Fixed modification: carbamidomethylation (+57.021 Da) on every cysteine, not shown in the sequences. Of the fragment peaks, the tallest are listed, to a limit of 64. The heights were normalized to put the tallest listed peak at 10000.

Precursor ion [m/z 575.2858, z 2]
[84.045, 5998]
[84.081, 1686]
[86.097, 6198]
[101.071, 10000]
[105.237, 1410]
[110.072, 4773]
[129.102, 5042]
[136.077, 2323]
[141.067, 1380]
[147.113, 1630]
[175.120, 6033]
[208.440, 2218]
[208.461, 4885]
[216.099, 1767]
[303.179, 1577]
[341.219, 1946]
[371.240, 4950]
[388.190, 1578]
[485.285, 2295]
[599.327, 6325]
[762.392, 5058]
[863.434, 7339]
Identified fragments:
101.071	immonium Q
863.434	y7
599.327	y5
175.120	y1
84.045	immonium Q-NH3
762.392	y6
371.240	y3
136.077	immonium Y
485.285	y4
216.099	SQ internal
141.067	b2-H2O
Ranked matches: {"ASQTYNNPVR": "99%"}
Modified residues: none; Molecular formula: C48H76N16O17; Bond coverage: 6 of 9; Protein match: Dynein axonemal intermediate chain 1 (DNAI1, Q9UI46); Organism: Homo sapiens

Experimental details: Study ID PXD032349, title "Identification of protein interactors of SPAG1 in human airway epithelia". The sample was sourced from Homo sapiens. SPAG1 immunoprecipitates were run briefly into SDS-PAGE, reduced, alkylated and digested with trypsin in gel, then desalted on C18. They were analysed by nanoLC (C18, 120 min) on a Q Exactive HF with data-dependent top-15 HCD. Enzyme: trypsin. Instrument: Q Exactive HF; fragmentation: HCD.